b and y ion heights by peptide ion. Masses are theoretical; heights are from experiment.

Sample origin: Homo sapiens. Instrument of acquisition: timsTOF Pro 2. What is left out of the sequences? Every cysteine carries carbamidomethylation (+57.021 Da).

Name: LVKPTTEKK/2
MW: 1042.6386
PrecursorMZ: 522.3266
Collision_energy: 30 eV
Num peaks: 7
404.250 78 y3
505.298 40 y4
606.346 24 y5
703.398 100 y6
769.445 24 b7
831.493 89 y7
930.562 22 y8

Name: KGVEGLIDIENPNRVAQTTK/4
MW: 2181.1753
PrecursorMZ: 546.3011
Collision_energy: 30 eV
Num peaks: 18
285.192 24 b3
349.208 73 y3
414.235 30 b4
471.256 63 b5
507.788 70 y9(2+)
564.810 100 y10(2+)
584.340 71 b6
629.331 81 y11(2+)
647.372 28 y6
685.873 57 y12(2+)
690.362 43 b13(2+)
697.424 23 b7
743.386 43 y13(2+)
812.451 26 b8
856.471 35 y15(2+)
1014.569 24 y9
1018.542 29 b19(2+)
1257.655 51 y11

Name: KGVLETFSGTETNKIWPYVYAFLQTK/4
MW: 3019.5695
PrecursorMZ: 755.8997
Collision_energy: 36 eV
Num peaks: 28
248.160 59 y2
285.192 30 b3
376.219 49 y3
398.276 88 b4
460.248 85 b9(2+)
489.303 33 y4
527.319 65 b5
628.366 64 b6
636.372 55 y5
707.409 100 y6
746.886 85 b14(2+)
775.435 14 b7
803.428 38 b15(2+)
862.467 43 b8
870.472 72 y7
896.467 84 b16(2+)
969.540 61 y8
1020.536 80 b10
1026.526 97 b18(2+)
1076.060 16 b19(2+)
1080.062 46 y18(2+)
1132.604 81 y9
1149.579 36 b11
1229.656 30 y10
1250.626 72 b12
1364.669 49 b13
1415.736 16 y11
1528.820 20 y12

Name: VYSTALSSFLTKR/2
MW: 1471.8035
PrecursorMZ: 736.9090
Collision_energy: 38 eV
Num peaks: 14
263.139 15 b2
350.171 25 b3
404.262 35 y3
517.346 27 y4
522.256 23 b5
635.340 23 b6
664.414 7 y5
751.446 42 y6
838.478 72 y7
951.562 14 y8
1022.599 33 y9
1123.647 9 y10
1210.679 100 y11
1373.742 13 y12

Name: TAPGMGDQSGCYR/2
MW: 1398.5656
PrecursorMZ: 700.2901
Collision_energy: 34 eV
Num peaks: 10
338.182 39 y2
458.207 100 b5
555.234 28 y4
642.266 74 y5
770.325 74 y6
885.352 38 y7
942.373 46 y8
1073.414 68 y9
1130.435 30 y10
1227.488 14 y11

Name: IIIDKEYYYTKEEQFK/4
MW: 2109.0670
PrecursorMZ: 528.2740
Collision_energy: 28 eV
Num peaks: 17
294.181 17 y2
404.714 30 y6(2+)
422.240 15 y3
455.237 46 y7(2+)
519.779 68 b8(2+)
551.282 31 y4
618.301 15 y9(2+)
680.325 14 y5
764.354 38 y11(2+)
780.403 100 b12(2+)
808.420 14 y6
828.401 30 y12(2+)
875.487 89 b7
909.468 14 y7
1072.531 61 y8
1235.594 20 y9
1527.700 20 y11

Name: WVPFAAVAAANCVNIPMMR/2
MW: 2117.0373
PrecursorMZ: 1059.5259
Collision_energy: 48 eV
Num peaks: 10
286.155 88 b2
530.276 63 b4
534.253 98 y4
761.380 42 y6
771.419 54 b7
1020.479 100 y8
1134.522 92 y9
1205.559 40 y10
1276.596 54 y11
1347.633 79 y12

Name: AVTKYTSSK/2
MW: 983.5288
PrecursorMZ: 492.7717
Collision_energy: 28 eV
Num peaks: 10
234.145 8 y2
272.160 22 b3
321.177 44 y3
422.225 31 y4
563.319 29 b5
585.288 100 y5
664.366 11 b6
713.383 16 y6
814.430 22 y7
838.430 26 b8

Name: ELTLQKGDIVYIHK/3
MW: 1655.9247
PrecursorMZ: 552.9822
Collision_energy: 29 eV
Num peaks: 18
243.134 79 b2
284.172 53 y2
330.197 21 y5(2+)
344.182 46 b3
397.256 60 y3
472.764 82 y8(2+)
536.811 26 y9(2+)
560.319 67 y4
657.382 30 y11(2+)
659.388 42 y5
707.906 100 y12(2+)
772.472 20 y6
885.468 39 b8
887.499 9 y7
944.520 30 y8
998.552 45 b9
1072.615 29 y9
1200.674 9 y10

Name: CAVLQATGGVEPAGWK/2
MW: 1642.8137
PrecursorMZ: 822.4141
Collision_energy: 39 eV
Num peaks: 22
232.075 41 b2
331.143 100 b3
333.192 20 y2
390.214 16 y3
444.228 28 b4
461.251 16 y4
558.303 66 y5
572.286 34 b5
643.323 20 b6
687.346 28 y6
744.371 8 b7
786.414 16 y7
801.392 7 b8
843.436 16 y8
858.414 9 b9
900.457 34 y9
1001.505 58 y10
1072.542 59 y11
1183.578 17 b12
1200.601 34 y12
1313.685 7 y13
1412.753 7 y14